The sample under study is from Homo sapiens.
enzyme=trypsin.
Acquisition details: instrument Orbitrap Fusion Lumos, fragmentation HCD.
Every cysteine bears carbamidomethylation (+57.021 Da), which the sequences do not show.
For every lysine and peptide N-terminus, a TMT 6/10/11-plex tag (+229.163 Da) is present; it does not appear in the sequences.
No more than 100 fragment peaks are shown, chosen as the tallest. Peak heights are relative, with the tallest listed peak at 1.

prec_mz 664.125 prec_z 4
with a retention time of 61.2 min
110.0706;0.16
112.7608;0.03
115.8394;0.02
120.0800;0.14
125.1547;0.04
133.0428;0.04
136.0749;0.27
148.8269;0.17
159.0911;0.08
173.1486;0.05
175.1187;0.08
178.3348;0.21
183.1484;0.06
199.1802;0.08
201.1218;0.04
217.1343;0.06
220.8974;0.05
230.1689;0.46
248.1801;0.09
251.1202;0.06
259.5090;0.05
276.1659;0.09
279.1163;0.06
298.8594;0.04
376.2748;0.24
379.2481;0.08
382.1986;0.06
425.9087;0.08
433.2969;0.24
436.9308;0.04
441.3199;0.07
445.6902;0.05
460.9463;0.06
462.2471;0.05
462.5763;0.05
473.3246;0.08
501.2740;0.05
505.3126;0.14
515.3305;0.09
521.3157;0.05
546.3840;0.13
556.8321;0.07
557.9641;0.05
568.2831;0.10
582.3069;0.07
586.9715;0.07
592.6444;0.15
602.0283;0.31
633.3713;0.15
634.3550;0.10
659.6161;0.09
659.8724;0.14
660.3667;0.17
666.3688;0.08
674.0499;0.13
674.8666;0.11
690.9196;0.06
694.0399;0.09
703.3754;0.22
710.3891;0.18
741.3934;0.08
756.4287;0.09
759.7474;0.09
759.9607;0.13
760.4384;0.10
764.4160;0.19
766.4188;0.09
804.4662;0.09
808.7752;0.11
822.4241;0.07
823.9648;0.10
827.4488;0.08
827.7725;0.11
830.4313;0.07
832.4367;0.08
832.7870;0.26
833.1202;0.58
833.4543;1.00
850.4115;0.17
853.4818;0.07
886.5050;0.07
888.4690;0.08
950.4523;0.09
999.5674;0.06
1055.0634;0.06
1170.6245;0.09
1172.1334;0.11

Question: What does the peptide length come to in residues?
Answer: 16 amino acid residues.

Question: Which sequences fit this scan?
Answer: FQESEERPKLFEELGK [firm, 99%]

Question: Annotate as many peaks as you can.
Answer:
intact tag 230.1689
y11+++ 602.0283
y1 376.2748
y2 433.2969
b13+++ 703.3754
b12+++ 660.3667
b5 850.4115
immonium F 120.0800
p-NH3++++ 659.8724
y9++ 759.9607
y13+++ 674.0499
y3 546.3840
b7++ 568.2831
p-H2O++++ 659.6161
y15+++ 759.7474
y5 804.4662
a5 822.4241